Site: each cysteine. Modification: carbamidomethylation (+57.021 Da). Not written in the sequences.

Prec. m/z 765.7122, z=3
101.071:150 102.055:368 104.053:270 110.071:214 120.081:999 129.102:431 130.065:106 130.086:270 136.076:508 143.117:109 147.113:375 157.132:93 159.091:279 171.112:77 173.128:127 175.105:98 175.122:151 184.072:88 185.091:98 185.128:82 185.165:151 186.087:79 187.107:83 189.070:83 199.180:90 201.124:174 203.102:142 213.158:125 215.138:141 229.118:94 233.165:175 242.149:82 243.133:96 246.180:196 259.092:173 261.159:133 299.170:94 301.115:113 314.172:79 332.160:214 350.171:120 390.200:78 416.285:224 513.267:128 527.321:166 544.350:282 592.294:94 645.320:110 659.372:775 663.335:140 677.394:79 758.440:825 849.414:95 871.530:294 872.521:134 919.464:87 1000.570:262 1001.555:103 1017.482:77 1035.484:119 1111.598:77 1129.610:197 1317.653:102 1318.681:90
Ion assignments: 147.11 = y1 +K | 246.18 = y2 +V | 416.29 = y4 +GL | 544.35 = y5 +Q | 659.37 = y6 +D | 758.44 = y7 +V | 871.53 = y8 +L | 1000.57 = y9 +E | 1129.61 = y10 +E | 1317.65 = y12 +GM | 203.10 = b2 +TT | 350.17 = b3 +F | 592.29 = b5 +LE | 663.34 = b6 +A | 849.41 = b7 +W | 1035.48 = b9 +EG | 129.10 = y1-H2O | 130.09 = y1-NH3 | 527.32 = y5-NH3 | 1111.60 = y10-H2O | 185.09 = b2-H2O | 332.16 = b3-H2O | 645.32 = b6-H2O | 1017.48 = b9-H2O | 175.11 = a2 | 143.12 = int GL-CO | 171.11 = int GL | 185.17 = int LV-CO | 186.09 = int QG | 189.07 = int GM | 213.16 = int LV | 215.14 = int LE-CO | 233.17 = int FL-CO | 243.13 = int LE | 259.09 = int EE | 261.16 = int FL | 299.17 = int QGL | 301.12 = int DQG | 314.17 = int LEA | 390.20 = int FLE | 101.07 = immonium Q | 102.06 = immonium E | 104.05 = immonium M | 120.08 = immonium F | 159.09 = immonium W
Likeliest peptide: TTFLEAWEGMEELVDQGLVK (confidence 0.99)
Mods: none; Theoretical neutral mass: 2294.1141 Da; Matched intensity: 79%; Taxon: Mus musculus; Residues the ladder does not order: L4-E5, G17-L18

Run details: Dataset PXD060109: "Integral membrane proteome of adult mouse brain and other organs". In terms of species, the sample is from Mus musculus. The sample was digested using trypsin.